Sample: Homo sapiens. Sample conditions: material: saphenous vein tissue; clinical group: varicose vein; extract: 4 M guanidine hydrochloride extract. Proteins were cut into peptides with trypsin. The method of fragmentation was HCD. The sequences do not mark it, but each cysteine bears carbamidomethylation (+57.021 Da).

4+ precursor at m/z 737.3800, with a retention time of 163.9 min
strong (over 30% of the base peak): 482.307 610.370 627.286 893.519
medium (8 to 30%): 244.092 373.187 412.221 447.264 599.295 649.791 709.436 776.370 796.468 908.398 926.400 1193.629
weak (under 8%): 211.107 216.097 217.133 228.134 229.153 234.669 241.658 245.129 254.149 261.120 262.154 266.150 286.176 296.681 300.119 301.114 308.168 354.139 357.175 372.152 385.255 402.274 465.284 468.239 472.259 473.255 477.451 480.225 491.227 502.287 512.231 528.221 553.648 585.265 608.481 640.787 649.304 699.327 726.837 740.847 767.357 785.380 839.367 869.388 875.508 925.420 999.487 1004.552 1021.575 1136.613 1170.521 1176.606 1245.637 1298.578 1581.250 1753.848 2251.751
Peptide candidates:
- FGGEHVPN[Deamidated]SPFQVTALAGDQPSVQPPLR (90%)
Error: +8.0 ppm; Matched intensity: 85%; Cleavages seen: 17 of 27; Organism: Homo sapiens
Fragment annotation: 216.097 -> int DQ-CO, 217.133 -> int PF-CO, 228.134 -> int QV, 241.658 -> y4²⁺, 244.092 -> int DQ, 245.129 -> int PF, 286.176 -> int TAL, 300.119 -> int PN[Deamidated]S, 301.114 -> int GDQ, 357.175 -> int LAGD, 372.152 -> int AGDQ, 373.187 -> int PFQ, 385.255 -> y3, 412.221 -> int QPSV, 447.264 -> y8²⁺, 465.284 -> y4-NH3, 482.307 -> y4, 502.287 -> y9-H2O²⁺, 512.231 -> b10²⁺, 528.221 -> b5, 599.295 -> a6, 610.370 -> y5, 627.286 -> b6, 640.787 -> b12-H2O²⁺, 649.791 -> b12²⁺, 699.327 -> b13²⁺, 709.436 -> y6, 740.847 -> b14-H2O²⁺, 776.370 -> b15-H2O²⁺, 796.468 -> y7, 839.367 -> b8, 875.508 -> y8-H2O, 893.519 -> y8, 908.398 -> b9-H2O, 926.400 -> b9, 1004.552 -> y9-NH3, 1021.575 -> y9, 1136.613 -> y10, 1170.521 -> b11, 1176.606 -> y11-NH3, 1193.629 -> y11, 1298.578 -> b12, 1753.848 -> b17